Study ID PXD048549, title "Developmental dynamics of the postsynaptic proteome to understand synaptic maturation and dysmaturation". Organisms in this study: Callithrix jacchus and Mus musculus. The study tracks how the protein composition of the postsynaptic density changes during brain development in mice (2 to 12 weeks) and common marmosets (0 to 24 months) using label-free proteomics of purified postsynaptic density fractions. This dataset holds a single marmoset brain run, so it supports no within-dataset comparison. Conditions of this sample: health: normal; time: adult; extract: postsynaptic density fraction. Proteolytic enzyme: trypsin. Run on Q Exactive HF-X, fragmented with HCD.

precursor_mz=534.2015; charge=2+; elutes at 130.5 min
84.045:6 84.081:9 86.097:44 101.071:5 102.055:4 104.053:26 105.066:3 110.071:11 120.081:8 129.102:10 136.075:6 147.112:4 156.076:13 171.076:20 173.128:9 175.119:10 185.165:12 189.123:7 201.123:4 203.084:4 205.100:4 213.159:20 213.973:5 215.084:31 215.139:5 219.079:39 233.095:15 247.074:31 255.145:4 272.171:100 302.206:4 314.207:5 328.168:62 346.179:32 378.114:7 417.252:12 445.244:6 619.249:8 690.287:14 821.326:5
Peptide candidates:
#1 N(deam)MMAAC(cm)DPR	99%
Error: +0.2 ppm | Share of listed intensity explained: 39% | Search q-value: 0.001 | Order not fixed by the main ion series: N1-M2, A5-D7
Labelled peaks: immonium M 104.053; y1+ 175.119; a2+ 219.079; b2+ 247.074; y2-NH3+ 255.145; y2+ 272.171; b3+ 378.114; y5+ 619.249; y6+ 690.287; y7+ 821.326